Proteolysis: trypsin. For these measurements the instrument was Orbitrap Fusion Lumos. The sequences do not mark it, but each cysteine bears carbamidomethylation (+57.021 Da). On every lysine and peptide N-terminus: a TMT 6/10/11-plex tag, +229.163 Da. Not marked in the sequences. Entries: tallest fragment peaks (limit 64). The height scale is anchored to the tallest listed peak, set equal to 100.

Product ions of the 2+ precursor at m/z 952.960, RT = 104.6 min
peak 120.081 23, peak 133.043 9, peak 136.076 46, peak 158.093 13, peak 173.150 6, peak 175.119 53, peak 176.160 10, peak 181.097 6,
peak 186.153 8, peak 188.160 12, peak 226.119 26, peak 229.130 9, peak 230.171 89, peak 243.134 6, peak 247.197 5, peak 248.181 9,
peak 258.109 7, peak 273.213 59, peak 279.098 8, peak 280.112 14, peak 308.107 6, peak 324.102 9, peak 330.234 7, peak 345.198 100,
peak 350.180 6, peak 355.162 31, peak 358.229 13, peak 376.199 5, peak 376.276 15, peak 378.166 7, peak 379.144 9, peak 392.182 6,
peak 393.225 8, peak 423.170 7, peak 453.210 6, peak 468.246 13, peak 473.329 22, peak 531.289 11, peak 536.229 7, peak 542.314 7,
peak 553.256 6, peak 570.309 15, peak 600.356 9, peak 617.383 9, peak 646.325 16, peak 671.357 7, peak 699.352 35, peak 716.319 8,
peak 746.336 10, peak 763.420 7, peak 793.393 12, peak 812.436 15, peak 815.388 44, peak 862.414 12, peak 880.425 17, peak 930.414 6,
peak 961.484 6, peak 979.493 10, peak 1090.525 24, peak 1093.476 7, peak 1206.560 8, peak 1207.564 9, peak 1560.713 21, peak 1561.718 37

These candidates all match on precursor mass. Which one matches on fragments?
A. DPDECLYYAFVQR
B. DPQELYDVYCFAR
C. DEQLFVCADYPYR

Option B, DPQELYDVYCFAR.

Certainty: high, 99%
Labelled peaks:
  345.20 b1
  230.17 intact tag
  175.12 y1
  136.08 imm. Y
  815.39 y6
  1561.72 y12 13C
  699.35 b4
  355.16 internal PQE
  226.12 internal PQ
  1090.53 b7
  120.08 imm. F
  1560.71 y12
  812.44 b5
  570.31 b3
  280.11 internal CF-CO
  468.25 internal PQEL
  158.09 y1-NH3
  746.34 internal PQELYD
  133.04 imm. C(cam)
  1207.56 y9 13C
  379.14 internal CFA
  229.13 y2-NH3
  324.10 internal YC
  1206.56 y9
  279.10 internal YD
  393.23 y3
  716.32 y5
  536.23 y4-NH3
  542.31 a3
  671.36 a4
  1093.48 y8
  378.17 internal YDV
  423.17 internal VYC
  258.11 internal QE
  930.41 y7
  392.18 internal LYD
  553.26 y4
  308.11 internal CF
  243.13 internal EL
  376.20 y3-NH3